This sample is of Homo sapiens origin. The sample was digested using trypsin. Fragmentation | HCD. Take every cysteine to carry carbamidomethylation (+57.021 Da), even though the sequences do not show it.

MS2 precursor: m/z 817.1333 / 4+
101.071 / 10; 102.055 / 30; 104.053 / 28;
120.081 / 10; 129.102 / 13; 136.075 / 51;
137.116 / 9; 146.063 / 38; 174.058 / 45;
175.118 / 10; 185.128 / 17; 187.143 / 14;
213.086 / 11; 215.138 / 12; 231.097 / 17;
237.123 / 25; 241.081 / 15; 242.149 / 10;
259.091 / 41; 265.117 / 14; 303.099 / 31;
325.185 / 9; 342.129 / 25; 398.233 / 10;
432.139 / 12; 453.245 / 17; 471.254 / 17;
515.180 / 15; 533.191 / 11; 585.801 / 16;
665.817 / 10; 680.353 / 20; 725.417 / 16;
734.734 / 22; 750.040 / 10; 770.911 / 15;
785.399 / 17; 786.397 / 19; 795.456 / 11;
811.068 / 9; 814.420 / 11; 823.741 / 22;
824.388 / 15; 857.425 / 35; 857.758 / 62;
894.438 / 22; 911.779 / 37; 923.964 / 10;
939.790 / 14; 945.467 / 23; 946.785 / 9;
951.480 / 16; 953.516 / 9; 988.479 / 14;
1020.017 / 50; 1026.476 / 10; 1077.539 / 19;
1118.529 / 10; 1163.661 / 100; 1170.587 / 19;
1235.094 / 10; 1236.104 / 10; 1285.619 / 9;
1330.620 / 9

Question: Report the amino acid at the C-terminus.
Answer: Arginine [R].

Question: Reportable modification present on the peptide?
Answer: Yes, the peptide has acetylation on the N-terminus.

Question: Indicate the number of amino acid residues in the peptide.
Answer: It contains 26 residues.

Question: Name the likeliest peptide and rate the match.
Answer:
#1 (ac)-MEETYTDSLDPEKLLQCPYDKNHQIR (99%)

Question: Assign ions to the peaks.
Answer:
Imm-Q	101.07
Imm-E	102.06
Imm-M	104.05
Imm-Y	136.08
a1	146.06
b1	174.06
y1	175.12
int DP	213.09
int ET	231.10
int TY-28	237.12
int EE-18	241.08
int LQ	242.15
int EE	259.09
int TY	265.12
b2	303.10
int DPE	342.13
y6^2	398.23
b3	432.14
b4-18	515.18
b4	533.19
y9^2	585.80
y10^2	665.82
y16^3	680.35
y19^3	785.40
y12^2	786.40
y6	795.46
y20^3	823.74
y21^3	857.43
y21^3 M+1	857.76
y22^3	911.78
y23^3	945.47
y24^3	988.48
y16^2	1020.02
y17^2	1077.54
y9	1170.59
y20^2	1235.09
y21^2	1285.62
y10	1330.62

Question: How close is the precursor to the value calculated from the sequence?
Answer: Calculated m/z: 817.1340; error: -0.8 ppm.